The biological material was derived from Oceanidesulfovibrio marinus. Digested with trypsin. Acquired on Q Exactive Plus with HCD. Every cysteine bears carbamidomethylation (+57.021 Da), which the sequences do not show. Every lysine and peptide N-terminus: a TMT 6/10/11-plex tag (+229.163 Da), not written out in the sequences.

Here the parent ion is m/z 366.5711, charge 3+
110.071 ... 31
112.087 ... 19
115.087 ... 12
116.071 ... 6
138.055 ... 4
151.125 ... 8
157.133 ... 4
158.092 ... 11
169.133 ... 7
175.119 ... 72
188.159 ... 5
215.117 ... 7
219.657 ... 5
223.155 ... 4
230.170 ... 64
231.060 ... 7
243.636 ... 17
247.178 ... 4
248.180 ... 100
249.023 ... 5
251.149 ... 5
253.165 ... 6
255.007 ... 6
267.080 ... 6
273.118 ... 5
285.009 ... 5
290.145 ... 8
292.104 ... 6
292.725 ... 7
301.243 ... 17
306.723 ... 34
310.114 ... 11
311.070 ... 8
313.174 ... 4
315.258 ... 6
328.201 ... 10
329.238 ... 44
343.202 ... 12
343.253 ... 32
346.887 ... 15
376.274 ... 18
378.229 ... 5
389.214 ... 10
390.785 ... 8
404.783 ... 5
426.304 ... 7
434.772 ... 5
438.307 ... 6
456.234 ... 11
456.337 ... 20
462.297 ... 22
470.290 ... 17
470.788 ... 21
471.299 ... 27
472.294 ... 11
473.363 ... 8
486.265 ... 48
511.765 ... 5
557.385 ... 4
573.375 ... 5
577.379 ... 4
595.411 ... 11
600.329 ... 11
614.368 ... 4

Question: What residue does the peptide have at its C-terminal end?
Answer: R, arginine.

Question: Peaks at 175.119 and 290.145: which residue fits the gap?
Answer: A residue mass of 115.027, that of aspartate (D), matches the observed gap of 115.026.

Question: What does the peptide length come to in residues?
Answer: Residue count: 7.

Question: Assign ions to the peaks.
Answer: 175.119 = y1, 290.145 = y2, 389.214 = y3, 486.265 = y4, 243.636 = y4++, 378.229 = y6++, 343.253 = b1, 456.337 = b2, 306.723 = b3++, 404.783 = b5++, 462.297 = b6++, 158.092 = y1-NH3, 273.118 = y2-NH3, 313.174 = y5-NH3++, 595.411 = b3-NH3, 315.258 = a1, 112.087 = imm(R-NH3), 230.170 = intact tag

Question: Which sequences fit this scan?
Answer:
1. LLRPVDR - 0.99

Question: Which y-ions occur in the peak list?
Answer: y1, y2, y3, y4 and y6.

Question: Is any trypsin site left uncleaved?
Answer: Count: 0.

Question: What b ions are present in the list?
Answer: b1, b2, b3, b5 and b6.